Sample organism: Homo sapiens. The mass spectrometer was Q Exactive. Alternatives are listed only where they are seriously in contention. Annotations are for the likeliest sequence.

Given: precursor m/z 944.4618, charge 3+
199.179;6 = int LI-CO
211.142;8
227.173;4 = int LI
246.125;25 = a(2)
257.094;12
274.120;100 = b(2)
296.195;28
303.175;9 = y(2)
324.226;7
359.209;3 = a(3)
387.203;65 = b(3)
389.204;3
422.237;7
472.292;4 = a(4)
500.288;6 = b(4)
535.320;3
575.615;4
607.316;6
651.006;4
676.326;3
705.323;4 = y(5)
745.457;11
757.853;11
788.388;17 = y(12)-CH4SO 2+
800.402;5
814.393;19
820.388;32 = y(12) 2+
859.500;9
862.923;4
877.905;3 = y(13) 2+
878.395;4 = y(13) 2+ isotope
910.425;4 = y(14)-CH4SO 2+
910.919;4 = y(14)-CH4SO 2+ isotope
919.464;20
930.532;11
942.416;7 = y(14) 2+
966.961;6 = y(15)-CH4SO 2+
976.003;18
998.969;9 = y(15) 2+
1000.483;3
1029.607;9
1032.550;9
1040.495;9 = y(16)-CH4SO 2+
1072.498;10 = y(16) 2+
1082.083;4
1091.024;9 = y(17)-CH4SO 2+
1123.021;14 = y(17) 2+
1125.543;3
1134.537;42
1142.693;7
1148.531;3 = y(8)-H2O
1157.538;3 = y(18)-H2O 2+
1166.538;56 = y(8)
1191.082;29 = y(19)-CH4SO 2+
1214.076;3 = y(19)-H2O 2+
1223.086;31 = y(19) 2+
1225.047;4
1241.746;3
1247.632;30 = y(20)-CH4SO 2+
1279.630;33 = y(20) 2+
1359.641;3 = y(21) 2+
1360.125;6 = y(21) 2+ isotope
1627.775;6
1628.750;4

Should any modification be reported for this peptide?
Yes, the following: carbamidomethylation on C2 and oxidation on M14.

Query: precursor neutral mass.
First m/z − 1.00728, then × 3: 2830.364 Da.

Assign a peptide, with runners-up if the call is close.
LC(+57.02)LISTFLEDGIRM(+15.99)WFQWSEQR - strong